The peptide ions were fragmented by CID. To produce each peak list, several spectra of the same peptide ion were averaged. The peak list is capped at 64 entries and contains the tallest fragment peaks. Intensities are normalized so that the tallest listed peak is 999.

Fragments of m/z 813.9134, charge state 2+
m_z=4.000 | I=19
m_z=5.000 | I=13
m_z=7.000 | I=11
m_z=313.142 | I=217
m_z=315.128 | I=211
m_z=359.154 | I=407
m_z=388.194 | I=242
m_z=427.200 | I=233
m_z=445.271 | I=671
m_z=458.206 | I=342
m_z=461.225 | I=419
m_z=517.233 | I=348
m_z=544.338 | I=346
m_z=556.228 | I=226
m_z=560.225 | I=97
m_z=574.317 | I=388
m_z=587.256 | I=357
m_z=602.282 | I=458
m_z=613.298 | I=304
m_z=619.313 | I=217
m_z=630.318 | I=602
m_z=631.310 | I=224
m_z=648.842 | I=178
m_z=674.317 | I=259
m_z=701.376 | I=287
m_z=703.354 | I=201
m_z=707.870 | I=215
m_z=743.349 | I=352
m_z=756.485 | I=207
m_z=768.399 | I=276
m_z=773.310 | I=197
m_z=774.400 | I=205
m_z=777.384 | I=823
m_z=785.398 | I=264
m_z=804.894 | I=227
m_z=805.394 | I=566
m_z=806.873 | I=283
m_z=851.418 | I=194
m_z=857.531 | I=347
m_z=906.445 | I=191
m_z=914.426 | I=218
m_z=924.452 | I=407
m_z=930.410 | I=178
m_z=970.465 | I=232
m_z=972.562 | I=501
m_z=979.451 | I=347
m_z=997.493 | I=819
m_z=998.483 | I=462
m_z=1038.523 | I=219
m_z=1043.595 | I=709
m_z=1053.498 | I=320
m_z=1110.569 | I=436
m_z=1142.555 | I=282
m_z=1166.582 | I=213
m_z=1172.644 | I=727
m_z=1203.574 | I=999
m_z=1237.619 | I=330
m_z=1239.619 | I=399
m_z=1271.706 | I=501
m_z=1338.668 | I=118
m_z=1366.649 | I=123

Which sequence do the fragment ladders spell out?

The neutral mass is 1625.812 Da for the 2+ precursor at m/z 813.9134.

From the C-terminus, the y series, with water plus one proton (19.018) as its origin:
y 461.225: +442.207 = a gap (residues unknown)
y 574.317: +113.092 = L/I
y 703.354: +129.037 = E
y 997.493: +294.139 = tentatively F + F
y 1110.569: +113.076 = L/I
y 1239.619: +129.050 = E
y 1338.668: +99.049 = V
Spacing between the final y ion and MH+: 288.15 = a gap (residues unknown)

Take a proton (1.007) as the start and read the b series from the N-terminus:
b 388.194: +387.187 = a gap (residues unknown)
b 517.233: +129.039 = E
b 630.318: +113.085 = L/I
b 777.384: +147.066 = F
b 924.452: +147.068 = F
b 1053.498: +129.046 = E
b 1166.582: +113.084 = L/I
b 1237.619: +71.037 = A
b 1366.649: +129.030 = E
MH+ minus water minus the last b ion: 242.16 = a gap (residues unknown)

Partial sequence: (288.15 Da)VELFFELAE(242.16 Da). Any L could be I.

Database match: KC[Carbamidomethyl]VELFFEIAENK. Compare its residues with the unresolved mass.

KC[Carbamidomethyl] weighs 288.126, for the gap of 288.15.
NK weighs 242.138, for the gap of 242.16.
Total: 1625.812 Da calculated, 1625.812 Da from the precursor.

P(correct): 0.99
Fragment ions: 315.128 internal AEN; 388.194 b3+; 461.225 y4+; 517.233 b4+; 574.317 y5+; 613.298 b5-NH3+; 619.313 b10++; 630.318 b5+; 703.354 y6+; 777.384 b6+; 804.894 parent-H2O++; 805.394 parent-NH3++; 906.445 b7-H2O+; 924.452 b7+; 979.451 y8-H2O+; 997.493 y8+; 998.483 y8+ M+1; 1053.498 b8+; 1110.569 y9+; 1166.582 b9+; 1237.619 b10+; 1239.619 y10+; 1338.668 y11+; 1366.649 b11+